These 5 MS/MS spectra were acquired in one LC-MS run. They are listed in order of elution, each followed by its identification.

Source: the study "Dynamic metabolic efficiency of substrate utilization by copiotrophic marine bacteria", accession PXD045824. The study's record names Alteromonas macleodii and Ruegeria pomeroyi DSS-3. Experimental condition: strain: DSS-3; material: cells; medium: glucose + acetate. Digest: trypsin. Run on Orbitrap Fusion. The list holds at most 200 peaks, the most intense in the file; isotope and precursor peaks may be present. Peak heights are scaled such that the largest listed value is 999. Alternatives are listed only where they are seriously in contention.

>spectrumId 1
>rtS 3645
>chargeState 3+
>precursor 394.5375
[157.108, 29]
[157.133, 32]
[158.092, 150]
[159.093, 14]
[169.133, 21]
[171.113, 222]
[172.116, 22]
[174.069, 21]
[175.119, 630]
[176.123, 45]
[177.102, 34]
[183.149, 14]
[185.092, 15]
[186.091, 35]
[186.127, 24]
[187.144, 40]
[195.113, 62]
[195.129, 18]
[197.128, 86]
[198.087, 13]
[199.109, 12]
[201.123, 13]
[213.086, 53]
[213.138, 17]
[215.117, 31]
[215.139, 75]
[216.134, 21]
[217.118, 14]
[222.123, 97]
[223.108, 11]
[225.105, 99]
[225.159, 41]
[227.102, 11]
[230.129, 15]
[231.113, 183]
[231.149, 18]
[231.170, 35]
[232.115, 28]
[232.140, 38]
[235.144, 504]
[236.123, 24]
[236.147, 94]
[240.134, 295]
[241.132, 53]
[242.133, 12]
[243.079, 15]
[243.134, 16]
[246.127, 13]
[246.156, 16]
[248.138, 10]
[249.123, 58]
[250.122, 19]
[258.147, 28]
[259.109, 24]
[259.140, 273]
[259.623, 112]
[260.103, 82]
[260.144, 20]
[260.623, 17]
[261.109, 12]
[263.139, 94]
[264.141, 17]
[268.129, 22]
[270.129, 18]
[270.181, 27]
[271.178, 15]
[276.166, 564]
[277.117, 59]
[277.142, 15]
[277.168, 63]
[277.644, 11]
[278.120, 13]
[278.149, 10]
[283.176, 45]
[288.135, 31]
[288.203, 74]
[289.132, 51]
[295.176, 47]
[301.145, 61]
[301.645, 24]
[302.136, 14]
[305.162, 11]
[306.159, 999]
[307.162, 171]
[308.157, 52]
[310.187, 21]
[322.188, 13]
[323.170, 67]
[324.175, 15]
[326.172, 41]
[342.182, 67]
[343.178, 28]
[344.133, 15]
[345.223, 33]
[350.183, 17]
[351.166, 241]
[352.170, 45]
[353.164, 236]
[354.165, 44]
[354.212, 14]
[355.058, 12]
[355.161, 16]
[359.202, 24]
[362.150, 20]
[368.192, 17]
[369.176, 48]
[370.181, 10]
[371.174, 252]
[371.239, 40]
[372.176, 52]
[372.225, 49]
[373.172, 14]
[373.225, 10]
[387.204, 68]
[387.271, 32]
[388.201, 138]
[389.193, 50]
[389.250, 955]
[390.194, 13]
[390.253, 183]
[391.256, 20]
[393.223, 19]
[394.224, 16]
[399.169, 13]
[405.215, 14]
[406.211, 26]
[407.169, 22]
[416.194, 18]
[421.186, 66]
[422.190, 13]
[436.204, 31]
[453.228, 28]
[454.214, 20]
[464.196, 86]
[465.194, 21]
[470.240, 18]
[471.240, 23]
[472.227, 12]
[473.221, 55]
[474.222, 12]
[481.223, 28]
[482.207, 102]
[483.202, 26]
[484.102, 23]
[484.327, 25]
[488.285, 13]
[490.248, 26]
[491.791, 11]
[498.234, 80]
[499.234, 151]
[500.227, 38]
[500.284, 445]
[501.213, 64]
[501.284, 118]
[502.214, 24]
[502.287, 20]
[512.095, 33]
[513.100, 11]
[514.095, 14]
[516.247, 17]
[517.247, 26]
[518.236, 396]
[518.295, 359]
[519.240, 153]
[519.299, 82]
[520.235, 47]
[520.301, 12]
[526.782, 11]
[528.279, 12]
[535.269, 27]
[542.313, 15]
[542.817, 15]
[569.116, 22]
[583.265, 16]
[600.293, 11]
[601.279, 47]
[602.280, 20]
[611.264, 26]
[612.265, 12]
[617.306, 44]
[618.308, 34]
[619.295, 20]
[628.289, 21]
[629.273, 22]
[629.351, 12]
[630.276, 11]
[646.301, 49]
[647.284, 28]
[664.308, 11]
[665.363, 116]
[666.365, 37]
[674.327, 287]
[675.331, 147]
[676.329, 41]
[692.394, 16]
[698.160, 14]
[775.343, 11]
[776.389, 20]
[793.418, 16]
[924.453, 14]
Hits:
  EKMQFEITR, very high, 99%
Bonds covered: 8 of 8
Peak annotations: 175.119 -> y1; 276.166 -> y2; 389.250 -> y3; 195.129 -> y3^2; 518.295 -> y4; 665.363 -> y5; 793.418 -> y6; 924.453 -> y7; 526.782 -> y8^2; 258.147 -> b2; 517.247 -> b4; 664.308 -> b5; 157.108 -> y1-H2O; 158.092 -> y1-NH3; 259.140 -> y2-NH3; 371.239 -> y3-H2O; 372.225 -> y3-NH3; 186.127 -> y3-H2O^2; 500.284 -> y4-H2O; 776.389 -> y6-NH3; 240.134 -> b2-H2O; 371.174 -> b3-H2O; 186.091 -> b3-H2O^2; 499.234 -> b4-H2O; 250.122 -> b4-H2O^2; 646.301 -> b5-H2O; 647.284 -> b5-NH3; 775.343 -> b6-H2O; 187.144 -> IT-CO internal; 197.128 -> IT-H2O internal; 215.139 -> IT internal; 243.134 -> EI internal; 249.123 -> FE-CO internal; 259.109 -> FE-H2O internal; 260.144 -> KM internal; 277.117 -> FE internal; 388.201 -> KMQ internal; 535.269 -> KMQF internal; 176.123 -> y1 isotope; 277.168 -> y2 isotope; 372.176 -> b3-H2O isotope; 373.225 -> y3-NH3 isotope; 390.253 -> y3 isotope; 391.256 -> y3 2nd isotope; 501.284 -> y4-H2O isotope; 502.287 -> y4-H2O 2nd isotope; 519.299 -> y4 isotope; 520.301 -> y4 2nd isotope; 666.365 -> y5 isotope

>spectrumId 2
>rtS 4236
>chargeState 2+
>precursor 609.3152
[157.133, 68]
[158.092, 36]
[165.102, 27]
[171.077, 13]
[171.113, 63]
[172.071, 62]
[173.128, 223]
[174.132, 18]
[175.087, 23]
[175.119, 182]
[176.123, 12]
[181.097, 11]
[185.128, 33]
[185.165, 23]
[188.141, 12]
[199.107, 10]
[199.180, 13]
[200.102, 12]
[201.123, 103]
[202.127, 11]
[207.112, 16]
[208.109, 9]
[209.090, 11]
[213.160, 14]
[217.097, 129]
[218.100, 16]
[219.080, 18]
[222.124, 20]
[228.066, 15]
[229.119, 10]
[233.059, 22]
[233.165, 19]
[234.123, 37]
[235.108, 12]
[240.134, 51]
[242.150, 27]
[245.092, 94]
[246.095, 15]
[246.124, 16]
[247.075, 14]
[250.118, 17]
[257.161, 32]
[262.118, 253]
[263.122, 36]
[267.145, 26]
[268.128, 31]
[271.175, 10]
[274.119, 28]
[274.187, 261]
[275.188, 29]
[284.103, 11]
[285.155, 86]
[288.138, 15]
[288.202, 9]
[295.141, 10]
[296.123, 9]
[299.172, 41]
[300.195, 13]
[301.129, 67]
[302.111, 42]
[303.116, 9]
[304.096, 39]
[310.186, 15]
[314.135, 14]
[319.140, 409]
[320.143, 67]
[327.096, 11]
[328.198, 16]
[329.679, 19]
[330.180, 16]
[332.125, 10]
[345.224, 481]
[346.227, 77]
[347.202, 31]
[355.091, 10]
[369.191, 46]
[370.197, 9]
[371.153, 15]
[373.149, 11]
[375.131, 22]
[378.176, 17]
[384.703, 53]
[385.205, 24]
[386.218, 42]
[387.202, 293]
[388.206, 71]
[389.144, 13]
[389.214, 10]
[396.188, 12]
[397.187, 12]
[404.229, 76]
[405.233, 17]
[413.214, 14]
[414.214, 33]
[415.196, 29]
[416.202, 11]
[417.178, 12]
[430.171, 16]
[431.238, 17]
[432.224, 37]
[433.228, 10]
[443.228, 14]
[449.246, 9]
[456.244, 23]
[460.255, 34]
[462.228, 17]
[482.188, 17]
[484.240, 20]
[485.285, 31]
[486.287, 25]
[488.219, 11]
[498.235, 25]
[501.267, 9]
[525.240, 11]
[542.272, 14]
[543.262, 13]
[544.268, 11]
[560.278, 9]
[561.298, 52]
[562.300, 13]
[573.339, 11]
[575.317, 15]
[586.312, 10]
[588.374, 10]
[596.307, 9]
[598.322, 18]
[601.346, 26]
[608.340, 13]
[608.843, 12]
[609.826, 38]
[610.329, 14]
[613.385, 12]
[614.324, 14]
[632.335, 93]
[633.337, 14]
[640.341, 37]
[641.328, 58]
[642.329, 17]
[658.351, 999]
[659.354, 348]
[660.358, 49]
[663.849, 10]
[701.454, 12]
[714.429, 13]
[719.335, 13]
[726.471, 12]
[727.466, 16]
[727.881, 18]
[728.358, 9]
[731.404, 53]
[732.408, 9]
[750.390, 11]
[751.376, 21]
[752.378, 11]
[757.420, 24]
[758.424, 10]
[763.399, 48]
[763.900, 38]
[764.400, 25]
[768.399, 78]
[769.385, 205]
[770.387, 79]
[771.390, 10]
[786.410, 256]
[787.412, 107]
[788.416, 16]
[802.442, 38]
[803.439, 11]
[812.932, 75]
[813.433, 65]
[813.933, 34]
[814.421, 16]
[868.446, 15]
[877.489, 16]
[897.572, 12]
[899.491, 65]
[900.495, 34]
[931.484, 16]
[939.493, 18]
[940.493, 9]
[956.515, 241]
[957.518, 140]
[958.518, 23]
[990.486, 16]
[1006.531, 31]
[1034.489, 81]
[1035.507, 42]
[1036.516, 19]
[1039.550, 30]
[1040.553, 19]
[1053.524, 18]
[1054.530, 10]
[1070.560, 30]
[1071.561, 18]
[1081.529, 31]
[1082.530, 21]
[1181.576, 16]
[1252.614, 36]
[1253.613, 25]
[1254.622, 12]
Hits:
  FNGLQPTDGLR, very high, 99%
Bonds covered: 10 of 10
Peak annotations: 175.119 -> y1; 288.202 -> y2; 345.224 -> y3; 460.255 -> y4; 561.298 -> y5; 658.351 -> y6; 329.679 -> y6^2; 786.410 -> y7; 899.491 -> y8; 956.515 -> y9; 1070.560 -> y10; 262.118 -> b2; 319.140 -> b3; 432.224 -> b4; 560.278 -> b5; 158.092 -> y1-NH3; 271.175 -> y2-NH3; 328.198 -> y3-NH3; 443.228 -> y4-NH3; 640.341 -> y6-H2O; 641.328 -> y6-NH3; 768.399 -> y7-H2O; 769.385 -> y7-NH3; 384.703 -> y7-H2O^2; 939.493 -> y9-NH3; 1053.524 -> y10-NH3; 245.092 -> b2-NH3; 301.129 -> b3-H2O; 302.111 -> b3-NH3; 414.214 -> b4-H2O; 415.196 -> b4-NH3; 542.272 -> b5-H2O; 234.123 -> a2; 404.229 -> a4; 171.113 -> GL internal; 172.071 -> NG internal; 181.097 -> PT-H2O internal; 199.107 -> PT internal; 242.150 -> LQ internal; 285.155 -> NGL internal; 296.123 -> PTD-H2O internal; 299.172 -> GLQ internal; 314.135 -> PTD internal; 371.153 -> PTDG internal; 413.214 -> NGLQ internal; 484.240 -> PTDGL internal; 176.123 -> y1 isotope; 246.095 -> b2-NH3 isotope; 263.122 -> b2 isotope; 303.116 -> b3-NH3 isotope; 320.143 -> b3 isotope; 330.180 -> y6^2 isotope; 346.227 -> y3 isotope; 385.205 -> y7-H2O^2 isotope; 405.233 -> a4 isotope; 416.202 -> b4-NH3 isotope; 433.228 -> b4 isotope; 562.300 -> y5 isotope; 642.329 -> y6-NH3 isotope; 659.354 -> y6 isotope; 660.358 -> y6 2nd isotope; 770.387 -> y7-NH3 isotope; 771.390 -> y7-NH3 2nd isotope; 787.412 -> y7 isotope; 788.416 -> y7 2nd isotope; 900.495 -> y8 isotope; 940.493 -> y9-NH3 isotope; 957.518 -> y9 isotope; 958.518 -> y9 2nd isotope; 1054.530 -> y10-NH3 isotope; 1071.561 -> y10 isotope
Probably mixed in: TVVAQMRPANPSALDVR/3 at m/z 609.00, with 201.123 -> b2; 274.187 -> y2; 389.214 -> y3; 573.339 -> y5; 757.420 -> y7; 1039.550 -> y10

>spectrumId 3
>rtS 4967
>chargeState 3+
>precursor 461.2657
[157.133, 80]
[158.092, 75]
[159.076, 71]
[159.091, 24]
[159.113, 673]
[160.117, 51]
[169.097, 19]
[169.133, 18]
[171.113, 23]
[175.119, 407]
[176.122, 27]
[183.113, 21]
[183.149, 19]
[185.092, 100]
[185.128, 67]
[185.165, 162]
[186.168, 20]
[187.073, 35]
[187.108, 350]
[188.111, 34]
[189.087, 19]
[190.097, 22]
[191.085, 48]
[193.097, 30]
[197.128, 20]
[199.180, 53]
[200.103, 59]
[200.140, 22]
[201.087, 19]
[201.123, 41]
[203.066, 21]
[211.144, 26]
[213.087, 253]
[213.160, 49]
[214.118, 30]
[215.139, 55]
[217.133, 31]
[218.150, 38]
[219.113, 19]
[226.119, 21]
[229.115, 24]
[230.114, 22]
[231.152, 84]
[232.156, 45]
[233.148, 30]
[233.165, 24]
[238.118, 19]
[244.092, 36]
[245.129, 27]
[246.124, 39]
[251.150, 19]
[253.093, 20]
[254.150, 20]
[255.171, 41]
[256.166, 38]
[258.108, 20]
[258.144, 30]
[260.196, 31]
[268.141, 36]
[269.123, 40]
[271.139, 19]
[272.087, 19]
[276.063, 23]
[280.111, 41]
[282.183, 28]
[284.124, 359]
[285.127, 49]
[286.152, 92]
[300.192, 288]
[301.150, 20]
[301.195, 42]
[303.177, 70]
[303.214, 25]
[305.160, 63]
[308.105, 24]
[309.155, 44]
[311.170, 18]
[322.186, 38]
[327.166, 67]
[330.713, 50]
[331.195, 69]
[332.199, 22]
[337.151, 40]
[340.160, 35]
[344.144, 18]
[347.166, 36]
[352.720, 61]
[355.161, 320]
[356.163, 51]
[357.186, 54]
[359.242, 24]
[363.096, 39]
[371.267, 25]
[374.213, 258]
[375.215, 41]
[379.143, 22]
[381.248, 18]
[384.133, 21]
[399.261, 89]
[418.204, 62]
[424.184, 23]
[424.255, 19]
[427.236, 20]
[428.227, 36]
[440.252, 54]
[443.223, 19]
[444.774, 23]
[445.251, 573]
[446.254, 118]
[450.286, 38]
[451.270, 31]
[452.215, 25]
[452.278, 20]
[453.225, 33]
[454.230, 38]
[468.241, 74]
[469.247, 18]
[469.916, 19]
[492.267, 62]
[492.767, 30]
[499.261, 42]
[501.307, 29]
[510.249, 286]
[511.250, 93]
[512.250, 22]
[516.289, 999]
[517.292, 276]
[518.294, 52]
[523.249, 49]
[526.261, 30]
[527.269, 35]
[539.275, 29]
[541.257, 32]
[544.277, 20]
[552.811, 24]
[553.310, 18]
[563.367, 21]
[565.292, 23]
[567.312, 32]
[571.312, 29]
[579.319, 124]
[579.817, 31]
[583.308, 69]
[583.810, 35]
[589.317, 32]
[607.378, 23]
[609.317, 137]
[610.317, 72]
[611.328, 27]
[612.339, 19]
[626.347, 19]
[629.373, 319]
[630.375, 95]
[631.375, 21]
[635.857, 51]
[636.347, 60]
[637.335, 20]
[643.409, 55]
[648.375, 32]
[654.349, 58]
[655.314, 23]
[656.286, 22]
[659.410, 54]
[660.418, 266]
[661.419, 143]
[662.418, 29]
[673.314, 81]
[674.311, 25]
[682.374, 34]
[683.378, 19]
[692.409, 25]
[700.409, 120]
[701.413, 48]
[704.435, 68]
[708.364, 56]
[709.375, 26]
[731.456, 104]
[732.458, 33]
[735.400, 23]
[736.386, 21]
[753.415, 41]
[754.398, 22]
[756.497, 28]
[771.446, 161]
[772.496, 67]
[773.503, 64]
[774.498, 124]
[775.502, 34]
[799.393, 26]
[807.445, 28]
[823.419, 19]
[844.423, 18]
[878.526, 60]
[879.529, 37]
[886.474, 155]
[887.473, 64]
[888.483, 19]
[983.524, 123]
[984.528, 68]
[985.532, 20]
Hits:
  SVLVPDAAIAAAQR, very high, 99%
Bonds covered: 12 of 13
Peak annotations: 175.119 -> y1; 303.177 -> y2; 374.213 -> y3; 445.251 -> y4; 516.289 -> y5; 629.373 -> y6; 700.409 -> y7; 771.446 -> y8; 886.474 -> y9; 983.524 -> y10; 492.267 -> y10^2; 187.108 -> b2; 300.192 -> b3; 399.261 -> b4; 682.374 -> b7; 753.415 -> b8; 158.092 -> y1-NH3; 286.152 -> y2-NH3; 357.186 -> y3-NH3; 428.227 -> y4-NH3; 499.261 -> y5-NH3; 169.097 -> b2-H2O; 282.183 -> b3-H2O; 381.248 -> b4-H2O; 735.400 -> b8-H2O; 159.113 -> a2; 371.267 -> a4; 157.133 -> AI-CO internal; 159.076 -> DA-CO internal; 169.133 -> VP-CO internal; 185.092 -> PD-CO internal; 185.128 -> AI internal; 185.165 -> VL-CO internal; 187.073 -> DA internal; 197.128 -> VP internal; 200.103 -> AQ internal; 213.087 -> PD internal; 213.160 -> VL internal; 214.118 -> AAA internal; 256.166 -> AAI internal; 258.108 -> DAA internal; 271.139 -> AAQ internal; 284.124 -> PDA internal; 355.161 -> PDAA internal; 160.117 -> a2 isotope; 176.122 -> y1 isotope; 186.168 -> VL-CO internal isotope; 188.111 -> b2 isotope; 285.127 -> PDA internal isotope; 301.195 -> b3 isotope; 356.163 -> PDAA internal isotope; 375.215 -> y3 isotope; 446.254 -> y4 isotope; 492.767 -> y10^2 isotope; 517.292 -> y5 isotope; 518.294 -> y5 2nd isotope; 630.375 -> y6 isotope; 631.375 -> y6 2nd isotope; 683.378 -> b7 isotope; 701.413 -> y7 isotope; 887.473 -> y9 isotope; 888.483 -> y9 2nd isotope; 984.528 -> y10 isotope; 985.532 -> y10 2nd isotope
Probably mixed in: KNEATEVVGMFR/3 at m/z 460.90, with 322.186 -> y2; 443.223 -> b4; 453.225 -> y3; 510.249 -> y4; 609.317 -> y5; 673.314 -> b6

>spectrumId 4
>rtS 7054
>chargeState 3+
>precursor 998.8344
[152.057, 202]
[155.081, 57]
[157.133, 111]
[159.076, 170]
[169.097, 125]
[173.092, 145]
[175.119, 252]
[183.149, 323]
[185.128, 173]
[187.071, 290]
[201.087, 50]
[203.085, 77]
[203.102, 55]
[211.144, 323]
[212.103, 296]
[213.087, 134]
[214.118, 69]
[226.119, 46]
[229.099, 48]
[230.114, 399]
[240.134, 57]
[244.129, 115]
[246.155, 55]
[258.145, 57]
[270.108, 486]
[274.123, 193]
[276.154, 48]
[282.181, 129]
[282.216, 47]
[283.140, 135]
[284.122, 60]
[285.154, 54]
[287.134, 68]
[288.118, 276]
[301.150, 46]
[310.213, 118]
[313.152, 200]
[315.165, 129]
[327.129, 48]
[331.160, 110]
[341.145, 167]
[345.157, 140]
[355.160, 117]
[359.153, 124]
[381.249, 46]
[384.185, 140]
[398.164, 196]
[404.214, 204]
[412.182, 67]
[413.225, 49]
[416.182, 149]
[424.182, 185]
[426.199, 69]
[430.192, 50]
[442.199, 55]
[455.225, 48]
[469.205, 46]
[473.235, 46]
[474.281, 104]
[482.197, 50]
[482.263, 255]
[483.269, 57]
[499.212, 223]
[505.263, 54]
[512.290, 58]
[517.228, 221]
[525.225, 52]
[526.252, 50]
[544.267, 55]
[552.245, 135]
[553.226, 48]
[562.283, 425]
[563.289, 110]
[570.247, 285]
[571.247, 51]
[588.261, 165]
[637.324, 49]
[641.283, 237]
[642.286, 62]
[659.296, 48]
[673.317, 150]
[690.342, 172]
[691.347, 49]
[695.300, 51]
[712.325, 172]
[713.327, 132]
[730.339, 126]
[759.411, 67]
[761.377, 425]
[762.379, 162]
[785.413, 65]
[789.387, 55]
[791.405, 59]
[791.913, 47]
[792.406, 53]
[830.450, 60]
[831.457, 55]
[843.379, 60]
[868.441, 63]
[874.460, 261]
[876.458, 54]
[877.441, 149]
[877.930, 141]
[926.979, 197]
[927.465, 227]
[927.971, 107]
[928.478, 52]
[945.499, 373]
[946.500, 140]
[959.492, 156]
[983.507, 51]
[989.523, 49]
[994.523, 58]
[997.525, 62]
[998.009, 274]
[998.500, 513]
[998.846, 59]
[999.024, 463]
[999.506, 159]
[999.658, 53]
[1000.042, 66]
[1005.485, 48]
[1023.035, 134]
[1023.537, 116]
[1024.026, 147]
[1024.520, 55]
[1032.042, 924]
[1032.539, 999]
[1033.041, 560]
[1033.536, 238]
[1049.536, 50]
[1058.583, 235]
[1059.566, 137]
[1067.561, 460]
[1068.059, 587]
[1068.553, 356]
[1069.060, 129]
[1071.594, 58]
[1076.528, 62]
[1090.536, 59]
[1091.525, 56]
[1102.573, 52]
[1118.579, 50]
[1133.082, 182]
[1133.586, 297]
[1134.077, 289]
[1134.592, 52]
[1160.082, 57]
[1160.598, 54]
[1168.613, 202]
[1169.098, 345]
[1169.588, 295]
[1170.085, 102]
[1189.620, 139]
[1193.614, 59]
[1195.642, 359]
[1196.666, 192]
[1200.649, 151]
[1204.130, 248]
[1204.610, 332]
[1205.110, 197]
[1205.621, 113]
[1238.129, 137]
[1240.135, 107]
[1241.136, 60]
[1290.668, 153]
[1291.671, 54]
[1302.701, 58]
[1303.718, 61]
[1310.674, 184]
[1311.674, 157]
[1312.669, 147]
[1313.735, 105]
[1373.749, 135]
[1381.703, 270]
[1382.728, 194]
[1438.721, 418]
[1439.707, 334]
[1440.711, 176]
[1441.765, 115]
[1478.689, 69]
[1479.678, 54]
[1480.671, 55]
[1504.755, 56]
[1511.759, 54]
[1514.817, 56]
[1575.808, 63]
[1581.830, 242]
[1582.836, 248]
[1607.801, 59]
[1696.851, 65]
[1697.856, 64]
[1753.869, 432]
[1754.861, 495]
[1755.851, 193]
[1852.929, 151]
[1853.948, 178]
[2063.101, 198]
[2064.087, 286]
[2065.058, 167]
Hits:
  DATQTAAAMAPIVGDSLADHLALAQGTGAEK, very high, 99%
Bonds covered: 26 of 30
Peak annotations: 276.154 -> y2; 404.214 -> y4; 505.263 -> y5; 562.283 -> y6; 690.342 -> y7; 761.377 -> y8; 874.460 -> y9; 945.499 -> y10; 1058.583 -> y11; 1195.642 -> y12; 1310.674 -> y13; 1381.703 -> y14; 1581.830 -> y16; 791.405 -> y16^2; 1696.851 -> y17; 1753.869 -> y18; 877.441 -> y18^2; 1852.929 -> y19; 926.979 -> y19^2; 983.507 -> y20^2; 2063.101 -> y21; 1032.042 -> y21^2; 1067.561 -> y22^2; 1133.082 -> y23^2; 1168.613 -> y24^2; 1204.130 -> y25^2; 187.071 -> b2; 288.118 -> b3; 416.182 -> b4; 517.228 -> b5; 588.261 -> b6; 659.296 -> b7; 730.339 -> b8; 258.145 -> y2-H2O; 244.129 -> y5-H2O^2; 544.267 -> y6-H2O; 673.317 -> y7-NH3; 868.441 -> y18-H2O^2; 1023.035 -> y21-H2O^2; 1160.082 -> y24-NH3^2; 270.108 -> b3-H2O; 398.164 -> b4-H2O; 499.212 -> b5-H2O; 570.247 -> b6-H2O; 641.283 -> b7-H2O; 712.325 -> b8-H2O; 843.379 -> b9-H2O; 159.076 -> a2; 155.081 -> AT-H2O internal; 157.133 -> LA-CO internal; 169.097 -> AP internal; 173.092 -> AT internal; 183.149 -> PI-CO internal; 185.128 -> LA internal; 201.087 -> AE internal; 203.085 -> AM internal; 211.144 -> PI internal; 212.103 -> TQ-H2O internal; 214.118 -> AAA internal; 230.114 -> TQ internal; 274.123 -> AAM internal; 282.181 -> API internal; 283.140 -> ATQ-H2O internal; 287.134 -> QGT internal; 301.150 -> ATQ internal; 310.213 -> PIV internal; 313.152 -> TQT-H2O internal; 315.165 -> TAAA internal; 331.160 -> TQT internal; 345.157 -> AAAM internal; 359.153 -> VGDS internal; 381.249 -> APIV internal; 413.225 -> MAPI internal; 482.263 -> PIVGD internal; 483.269 -> PIVGD internal isotope; 563.289 -> y6 isotope; 571.247 -> b6-H2O isotope; 642.286 -> b7-H2O isotope; 691.347 -> y7 isotope; 713.327 -> b8-H2O isotope; 762.379 -> y8 isotope; 791.913 -> y16^2 isotope; 946.500 -> y10 isotope; 1023.537 -> y21-H2O^2 isotope; 1032.539 -> y21^2 isotope; 1033.041 -> y21^2 2nd isotope; 1033.536 -> y21^2 3rd isotope; 1068.059 -> y22^2 isotope; 1068.553 -> y22^2 2nd isotope; 1069.060 -> y22^2 3rd isotope; 1133.586 -> y23^2 isotope; 1311.674 -> y13 isotope; 1312.669 -> y13 2nd isotope; 1582.836 -> y16 isotope; 1697.856 -> y17 isotope; 1754.861 -> y18 isotope; 1755.851 -> y18 2nd isotope; 1853.948 -> y19 isotope; 2064.087 -> y21 isotope

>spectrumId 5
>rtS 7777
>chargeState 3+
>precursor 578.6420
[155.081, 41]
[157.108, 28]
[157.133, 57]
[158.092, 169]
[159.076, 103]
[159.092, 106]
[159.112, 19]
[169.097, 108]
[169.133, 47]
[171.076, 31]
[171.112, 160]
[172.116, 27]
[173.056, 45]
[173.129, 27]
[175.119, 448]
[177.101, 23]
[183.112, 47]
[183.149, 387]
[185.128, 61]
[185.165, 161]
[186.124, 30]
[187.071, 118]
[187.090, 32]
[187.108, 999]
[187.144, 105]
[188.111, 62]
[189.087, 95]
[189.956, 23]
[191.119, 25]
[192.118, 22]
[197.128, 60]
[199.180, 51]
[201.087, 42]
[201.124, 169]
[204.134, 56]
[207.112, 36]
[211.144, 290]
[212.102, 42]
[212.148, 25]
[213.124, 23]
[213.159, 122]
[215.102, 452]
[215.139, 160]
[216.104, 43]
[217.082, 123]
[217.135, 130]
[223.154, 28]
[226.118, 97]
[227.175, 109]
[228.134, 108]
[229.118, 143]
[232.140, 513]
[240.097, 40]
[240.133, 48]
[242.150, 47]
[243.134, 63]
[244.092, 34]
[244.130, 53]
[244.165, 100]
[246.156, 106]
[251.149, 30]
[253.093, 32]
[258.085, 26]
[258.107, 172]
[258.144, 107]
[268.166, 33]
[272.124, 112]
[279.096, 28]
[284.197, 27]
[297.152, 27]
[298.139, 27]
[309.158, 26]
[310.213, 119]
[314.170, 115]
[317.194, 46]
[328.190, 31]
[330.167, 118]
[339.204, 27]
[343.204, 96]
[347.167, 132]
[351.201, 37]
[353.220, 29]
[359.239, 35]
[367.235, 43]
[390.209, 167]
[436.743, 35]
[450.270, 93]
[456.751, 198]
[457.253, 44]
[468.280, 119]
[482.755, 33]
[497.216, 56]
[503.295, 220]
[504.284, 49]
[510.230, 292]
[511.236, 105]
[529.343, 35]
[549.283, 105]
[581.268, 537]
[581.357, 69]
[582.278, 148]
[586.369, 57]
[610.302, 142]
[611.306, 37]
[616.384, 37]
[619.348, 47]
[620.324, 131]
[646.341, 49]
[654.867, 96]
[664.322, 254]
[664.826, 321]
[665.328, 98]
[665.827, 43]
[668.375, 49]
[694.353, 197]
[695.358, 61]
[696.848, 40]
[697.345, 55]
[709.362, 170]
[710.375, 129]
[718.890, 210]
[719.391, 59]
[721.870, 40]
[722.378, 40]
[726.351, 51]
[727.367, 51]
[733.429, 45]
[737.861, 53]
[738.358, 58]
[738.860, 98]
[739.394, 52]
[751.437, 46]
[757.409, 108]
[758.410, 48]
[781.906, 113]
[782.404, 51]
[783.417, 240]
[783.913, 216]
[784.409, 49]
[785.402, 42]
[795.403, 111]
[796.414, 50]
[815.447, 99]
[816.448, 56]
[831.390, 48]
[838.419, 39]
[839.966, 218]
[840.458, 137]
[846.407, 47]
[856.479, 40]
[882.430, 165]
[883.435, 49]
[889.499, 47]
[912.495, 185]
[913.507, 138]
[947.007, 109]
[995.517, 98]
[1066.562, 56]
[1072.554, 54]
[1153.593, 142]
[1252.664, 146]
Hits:
  GDVPIVSALSTLAYDGR, very high, 99%
Bonds covered: 14 of 16
Peak annotations: 175.119 -> y1; 232.140 -> y2; 347.167 -> y3; 510.230 -> y4; 581.268 -> y5; 694.353 -> y6; 795.403 -> y7; 882.430 -> y8; 995.517 -> y9; 1066.562 -> y10; 1153.593 -> y11; 1252.664 -> y12; 173.056 -> b2; 272.124 -> b3; 739.394 -> b8; 157.108 -> y1-H2O; 158.092 -> y1-NH3; 244.130 -> a3; 240.133 -> VSA-H2O internal; 258.144 -> VSA internal; 310.213 -> VPI internal; 468.280 -> PIVSA internal; 511.236 -> y4 isotope; 695.358 -> y6 isotope; 883.435 -> y8 isotope